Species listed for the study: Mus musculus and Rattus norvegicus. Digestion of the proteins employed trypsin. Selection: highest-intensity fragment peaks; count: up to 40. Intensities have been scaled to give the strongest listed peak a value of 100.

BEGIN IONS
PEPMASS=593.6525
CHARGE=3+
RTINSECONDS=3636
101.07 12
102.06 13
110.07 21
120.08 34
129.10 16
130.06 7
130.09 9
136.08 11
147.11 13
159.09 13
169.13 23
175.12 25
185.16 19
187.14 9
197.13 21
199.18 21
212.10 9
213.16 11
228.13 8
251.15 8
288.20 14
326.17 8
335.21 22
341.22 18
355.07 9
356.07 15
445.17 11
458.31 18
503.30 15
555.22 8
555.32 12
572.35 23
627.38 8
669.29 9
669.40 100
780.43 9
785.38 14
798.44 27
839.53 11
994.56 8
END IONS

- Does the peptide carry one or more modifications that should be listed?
  No, there is none to report.

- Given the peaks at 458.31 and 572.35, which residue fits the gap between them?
  The spacing of 114.04 matches asparagine (N), whose residue mass is 114.04.

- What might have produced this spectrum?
  IVQWEEPVEPNGLIR (confident, 99%)

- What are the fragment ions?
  {"immonium Q": 101.07, "immonium E": 102.06, "immonium W": 159.09, "int PV-CO": 169.13, "y1": 175.12, "a2": 185.16, "int PV": 197.13, "int PN": 212.10, "b2": 213.16, "int VQ": 228.13, "y2": 288.20, "int EPV": 326.17, "y6(2+)": 335.21, "b3": 341.22, "int WEE": 445.17, "y4": 458.31, "y5-NH3": 555.32, "y5": 572.35, "y6": 669.40, "y7-H2O": 780.43, "b6": 785.38, "y7": 798.44, "y9": 994.56}

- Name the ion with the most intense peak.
  The peak at m/z 669.40 belongs to y6, i.e. the last 6 residues (PNGLIR), charge 1+.

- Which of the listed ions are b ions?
  b2, b3 and b6.

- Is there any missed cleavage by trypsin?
  There are none.